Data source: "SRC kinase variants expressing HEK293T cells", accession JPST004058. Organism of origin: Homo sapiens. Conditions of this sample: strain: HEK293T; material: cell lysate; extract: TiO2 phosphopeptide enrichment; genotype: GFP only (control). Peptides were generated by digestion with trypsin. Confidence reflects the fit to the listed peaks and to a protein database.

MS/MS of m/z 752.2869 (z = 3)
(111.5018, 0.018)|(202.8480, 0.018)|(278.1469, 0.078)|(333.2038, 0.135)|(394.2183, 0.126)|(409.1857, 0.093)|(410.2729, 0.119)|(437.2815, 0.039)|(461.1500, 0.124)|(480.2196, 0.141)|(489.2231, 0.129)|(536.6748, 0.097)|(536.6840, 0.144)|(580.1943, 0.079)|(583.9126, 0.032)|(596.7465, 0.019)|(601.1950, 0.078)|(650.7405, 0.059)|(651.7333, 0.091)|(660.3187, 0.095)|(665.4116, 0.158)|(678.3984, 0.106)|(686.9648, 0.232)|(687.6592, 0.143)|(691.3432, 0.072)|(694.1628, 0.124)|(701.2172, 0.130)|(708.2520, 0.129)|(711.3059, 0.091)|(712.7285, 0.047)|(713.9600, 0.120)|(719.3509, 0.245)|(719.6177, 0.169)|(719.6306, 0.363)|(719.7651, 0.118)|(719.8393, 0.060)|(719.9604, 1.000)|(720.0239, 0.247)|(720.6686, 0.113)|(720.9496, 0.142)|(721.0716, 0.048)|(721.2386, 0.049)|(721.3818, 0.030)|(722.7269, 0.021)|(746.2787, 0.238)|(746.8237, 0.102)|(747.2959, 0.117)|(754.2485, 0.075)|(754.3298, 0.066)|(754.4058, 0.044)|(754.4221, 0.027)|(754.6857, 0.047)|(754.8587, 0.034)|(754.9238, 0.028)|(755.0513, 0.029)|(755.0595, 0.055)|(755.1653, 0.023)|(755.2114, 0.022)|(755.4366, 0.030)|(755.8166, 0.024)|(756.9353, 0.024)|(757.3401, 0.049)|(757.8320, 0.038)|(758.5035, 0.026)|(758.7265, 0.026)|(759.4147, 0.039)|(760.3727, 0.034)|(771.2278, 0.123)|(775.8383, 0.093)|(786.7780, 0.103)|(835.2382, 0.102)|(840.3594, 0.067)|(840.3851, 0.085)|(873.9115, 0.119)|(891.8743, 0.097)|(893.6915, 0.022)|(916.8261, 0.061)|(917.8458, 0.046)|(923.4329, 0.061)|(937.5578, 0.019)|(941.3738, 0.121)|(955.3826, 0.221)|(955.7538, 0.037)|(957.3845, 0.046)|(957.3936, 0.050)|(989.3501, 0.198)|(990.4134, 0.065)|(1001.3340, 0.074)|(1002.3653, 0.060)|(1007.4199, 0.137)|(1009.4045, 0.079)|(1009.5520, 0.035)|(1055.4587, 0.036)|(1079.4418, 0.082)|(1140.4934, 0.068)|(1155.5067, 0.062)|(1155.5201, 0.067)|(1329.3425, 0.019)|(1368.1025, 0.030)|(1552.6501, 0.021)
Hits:
- RVS[Phospho]S[Phospho]DEEHTVDSC[Carbamidomethyl]ISDMK (99%)
PTMs: phosphorylation on S3, phosphorylation on S4 and carbamidomethylation on C13
Chemical formula: C82H137N25O41P2S2
Calculated monoisotopic mass: 2253.8320 Da
Protein match: Ubiquitin carboxyl-terminal hydrolase 34 (USP34, Q70CQ2)
Protein positions: 3356-3373
Species: Homo sapiens
Neutral mass: 2253.839 Da
Stretches of unproven order: R1-S3, S4-D5, E7-H8, S12-I14, S15-D16, M17-K18
Fragment matches: y4 (480.2196); b9(2+) (601.1950); b10(2+) (650.7405); b11(2+) (708.2520); y12(2+) (711.3059); parent-H3PO4(3+) (719.6306); parent-H2O(3+) (746.2787); y13(2+) (775.8383); y7 (840.3594); y15(2+) (916.8261); y8 (955.3826); b16(2+) (989.3501); b8-H3PO4 (1002.3653); y10 (1155.5067)